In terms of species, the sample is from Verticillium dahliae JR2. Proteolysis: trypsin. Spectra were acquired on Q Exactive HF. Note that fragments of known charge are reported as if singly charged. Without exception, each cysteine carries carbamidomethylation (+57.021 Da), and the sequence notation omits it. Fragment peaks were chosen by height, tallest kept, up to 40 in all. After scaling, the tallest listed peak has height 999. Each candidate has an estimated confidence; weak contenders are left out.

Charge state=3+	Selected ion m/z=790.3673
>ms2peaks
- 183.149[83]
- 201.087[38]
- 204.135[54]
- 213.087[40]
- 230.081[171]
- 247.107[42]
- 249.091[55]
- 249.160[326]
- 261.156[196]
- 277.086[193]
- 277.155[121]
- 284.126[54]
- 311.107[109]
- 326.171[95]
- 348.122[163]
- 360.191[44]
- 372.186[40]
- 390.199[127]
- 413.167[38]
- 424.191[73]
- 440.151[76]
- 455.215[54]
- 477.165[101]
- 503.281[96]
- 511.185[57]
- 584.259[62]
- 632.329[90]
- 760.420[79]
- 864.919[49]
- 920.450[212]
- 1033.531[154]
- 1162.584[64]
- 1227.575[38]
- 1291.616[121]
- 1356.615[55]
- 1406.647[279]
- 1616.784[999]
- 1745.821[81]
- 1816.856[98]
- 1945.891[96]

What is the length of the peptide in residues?
Number of residues: 20.

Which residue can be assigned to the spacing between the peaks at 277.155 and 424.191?
Spacing 147.036 -> methionine (M) with oxidation, residue mass 147.035.

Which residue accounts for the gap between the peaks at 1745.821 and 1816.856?
The difference is 71.035, which corresponds to alanine (A), residue mass 71.037.

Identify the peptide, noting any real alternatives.
IYM[Oxidation]EAEPIDEELCKEIEGGK
Chance of being right: 99%

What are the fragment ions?
int. EA at 201.087, y2 at 204.135, int. M[Oxidation]E-CO at 249.091, a2 at 249.160, y3 at 261.156, int. M[Oxidation]E at 277.086, b2 at 277.155, int. YM[Oxidation] at 311.107, int. PID at 326.171, int. M[Oxidation]EA at 348.122, b3-CH4SO at 360.191, y4-H2O at 372.186, y4 at 390.199, b3 at 424.191, int. YM[Oxidation]E at 440.151, int. EPID at 455.215, int. M[Oxidation]EAE at 477.165, y5 at 503.281, int. YM[Oxidation]EA at 511.185, int. PIDEE at 584.259, y6 at 632.329, y7 at 760.420, y8 at 920.450, y9 at 1033.531, y10 at 1162.584, y11 at 1291.616, y12 at 1406.647, y14 at 1616.784, y15 at 1745.821, y16 at 1816.856, y17 at 1945.891

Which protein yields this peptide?
Elongation factor 2 (BJF96_g2398, A0A2J8CTE7), residues 587 to 606.

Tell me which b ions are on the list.
b2 and b3.